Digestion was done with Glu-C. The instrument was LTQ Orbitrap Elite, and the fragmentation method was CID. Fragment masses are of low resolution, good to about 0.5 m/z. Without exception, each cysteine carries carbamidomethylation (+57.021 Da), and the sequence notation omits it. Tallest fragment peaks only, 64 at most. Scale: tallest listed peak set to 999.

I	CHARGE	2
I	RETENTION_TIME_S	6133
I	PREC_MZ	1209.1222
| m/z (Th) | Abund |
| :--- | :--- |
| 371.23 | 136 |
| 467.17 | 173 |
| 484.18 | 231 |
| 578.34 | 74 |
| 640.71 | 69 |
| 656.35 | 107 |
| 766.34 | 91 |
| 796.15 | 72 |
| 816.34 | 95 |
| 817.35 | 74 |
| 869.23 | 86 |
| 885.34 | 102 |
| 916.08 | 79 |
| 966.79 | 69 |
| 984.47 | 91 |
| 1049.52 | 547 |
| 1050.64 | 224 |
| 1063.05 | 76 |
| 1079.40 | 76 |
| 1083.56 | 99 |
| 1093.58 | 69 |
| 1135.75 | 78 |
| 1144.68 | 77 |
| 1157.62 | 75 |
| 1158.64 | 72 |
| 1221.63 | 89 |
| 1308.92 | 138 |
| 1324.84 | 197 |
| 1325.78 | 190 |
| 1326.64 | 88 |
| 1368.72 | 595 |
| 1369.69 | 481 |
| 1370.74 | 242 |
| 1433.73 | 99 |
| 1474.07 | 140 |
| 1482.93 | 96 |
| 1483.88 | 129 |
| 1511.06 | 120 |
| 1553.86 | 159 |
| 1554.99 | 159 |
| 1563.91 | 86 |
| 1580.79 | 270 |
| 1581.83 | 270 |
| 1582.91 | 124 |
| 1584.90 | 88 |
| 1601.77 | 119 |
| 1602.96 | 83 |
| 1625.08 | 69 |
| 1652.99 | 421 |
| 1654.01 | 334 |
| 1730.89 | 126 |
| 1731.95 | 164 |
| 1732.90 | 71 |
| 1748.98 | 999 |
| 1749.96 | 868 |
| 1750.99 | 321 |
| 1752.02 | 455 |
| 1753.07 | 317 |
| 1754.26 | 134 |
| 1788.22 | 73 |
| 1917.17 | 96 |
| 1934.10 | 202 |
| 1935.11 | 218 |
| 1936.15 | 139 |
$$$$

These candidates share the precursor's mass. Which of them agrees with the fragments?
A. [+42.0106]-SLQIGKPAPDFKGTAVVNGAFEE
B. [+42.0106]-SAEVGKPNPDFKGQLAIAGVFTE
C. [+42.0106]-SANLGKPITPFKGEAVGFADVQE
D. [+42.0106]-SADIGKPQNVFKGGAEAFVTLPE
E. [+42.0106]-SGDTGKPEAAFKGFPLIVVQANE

The answer is [+42.0106]-SLQIGKPAPDFKGTAVVNGAFEE, option A. In terms of matched b and y ions, the counts are 18 for A, 5 for B, 6 for C, 3 for D and 4 for E.

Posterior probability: 99%
Fragment annotation:
  371.23 b3
  467.17 b4-NH3
  484.18 b4
  766.34 b7
  1049.52 b10
  1050.64 b10 iso1
  1093.58 y11
  1144.68 y22²⁺
  1221.63 y12
  1324.84 b12
  1325.78 b12 iso1
  1368.72 y13
  1369.69 y13 iso1
  1482.93 b14
  1483.88 y14
  1553.86 b15
  1554.99 b15 iso1
  1563.91 y15-NH3
  1580.79 y15
  1581.83 y15 iso1
  1625.08 a16
  1652.99 b16
  1654.01 b16 iso1
  1730.89 y17-H2O
  1731.95 y17-NH3
  1732.90 y17-NH3 iso1
  1748.98 y17
  1749.96 y17 iso1
  1752.02 b17
  1753.07 b17 iso1
  1934.10 y19
  1935.11 y19 iso1